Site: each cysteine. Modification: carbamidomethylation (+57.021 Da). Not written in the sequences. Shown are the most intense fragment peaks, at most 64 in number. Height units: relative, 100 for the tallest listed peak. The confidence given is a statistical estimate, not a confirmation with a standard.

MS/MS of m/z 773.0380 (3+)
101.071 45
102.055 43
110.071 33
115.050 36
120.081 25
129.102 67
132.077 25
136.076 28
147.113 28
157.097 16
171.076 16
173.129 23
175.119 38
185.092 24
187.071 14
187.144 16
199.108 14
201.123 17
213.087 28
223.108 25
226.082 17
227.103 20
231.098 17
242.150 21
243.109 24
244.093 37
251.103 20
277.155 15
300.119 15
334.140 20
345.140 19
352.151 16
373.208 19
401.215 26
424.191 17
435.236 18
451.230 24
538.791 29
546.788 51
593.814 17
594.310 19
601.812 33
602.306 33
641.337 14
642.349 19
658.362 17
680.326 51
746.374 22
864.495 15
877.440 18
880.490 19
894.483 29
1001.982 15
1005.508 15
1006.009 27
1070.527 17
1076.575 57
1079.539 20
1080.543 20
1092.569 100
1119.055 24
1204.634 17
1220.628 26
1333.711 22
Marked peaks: y1+ = 175.12 | y3+ = 451.23 | y7+ = 880.49 | y9+ = 1092.57 | y9++ = 546.79 | y10+ = 1220.63 | y11+ = 1333.71 | b2+ = 115.05 | b3+ = 244.09 | b4+ = 345.14 | y10-H2O++ = 601.81 | y10-NH3++ = 602.31 | b3-H2O+ = 226.08 | internal M[Oxidation]YL = 424.19 | internal PDTSIK = 642.35 | Imm-Q = 101.07 | Imm-E = 102.06 | Imm-Y = 136.08
Peptide matches:
* GGETSEM[Oxidation]YLIQPDTSIKP[Oxidation]YR (0.20)
* GGETSEM[Oxidation]YLIQP[Oxidation]DTSIKPYR (0.15)
The site of the modification is ambiguous.

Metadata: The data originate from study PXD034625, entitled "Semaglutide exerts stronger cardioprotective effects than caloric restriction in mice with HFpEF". The sample derives from Mus musculus. Experimental condition: material: blood plasma. Proteolytic enzyme: trypsin. The data were collected using HCD fragmentation.